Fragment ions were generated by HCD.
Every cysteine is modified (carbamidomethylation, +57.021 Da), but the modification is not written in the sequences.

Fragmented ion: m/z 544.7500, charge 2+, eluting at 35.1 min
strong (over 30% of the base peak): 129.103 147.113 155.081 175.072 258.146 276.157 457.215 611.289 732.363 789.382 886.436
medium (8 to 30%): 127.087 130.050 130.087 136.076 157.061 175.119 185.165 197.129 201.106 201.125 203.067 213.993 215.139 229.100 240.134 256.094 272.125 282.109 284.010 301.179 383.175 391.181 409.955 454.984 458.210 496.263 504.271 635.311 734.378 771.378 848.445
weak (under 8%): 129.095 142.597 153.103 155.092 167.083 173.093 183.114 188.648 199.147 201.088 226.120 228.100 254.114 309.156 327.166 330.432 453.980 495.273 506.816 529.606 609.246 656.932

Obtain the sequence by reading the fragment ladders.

The precursor has m/z 544.7500 and charge 2+, which gives a neutral mass of 1087.485 Da.

y fragments, read from the C-terminus, starting with one water and one proton (19.018):
y1 147.113: +128.095 = K
y2 276.157: +129.044 = E
y3 391.181: +115.024 = D
y4 504.271: +113.090 = L/I
y5 635.311: +131.040 = M
y6 732.363: +97.052 = P
y7 789.382: +57.019 = G
y8 886.436: +97.054 = P
MH+ exceeds the last y ion by 202.06, corresponding to maybe D + S; order not shown

Result: (202.06 Da)PGPMLDEK, incomplete where a mass is shown. Each L may be isoleucine.

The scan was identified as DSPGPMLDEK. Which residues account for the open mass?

DS weighs 202.059, for the gap of 202.06.
Calculated mass 1087.486 Da; observed 1087.485 Da.

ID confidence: almost certain
What each peak is:
* 258.146 = y2-18
* 789.382 = y7
* 732.363 = y6
* 276.157 = y2
* 129.103 = y1-18
* 611.289 = internal PGPMLD
* 175.072 = a2
* 457.215 = internal PMLD
* 155.081 = internal PG
* 147.113 = y1
* 886.436 = y8
* 130.087 = y1-17
* 504.271 = y4
* 127.087 = internal PG-28
* 635.311 = y5
* 203.067 = b2
* 383.175 = internal PGPM
* 391.181 = y3
* 496.263 = internal PGPML
* 272.125 = a3
* 229.100 = internal PM
* 201.106 = internal PM-28
* 771.378 = y7-18
* 282.109 = b3-18
* 309.156 = y5-18^2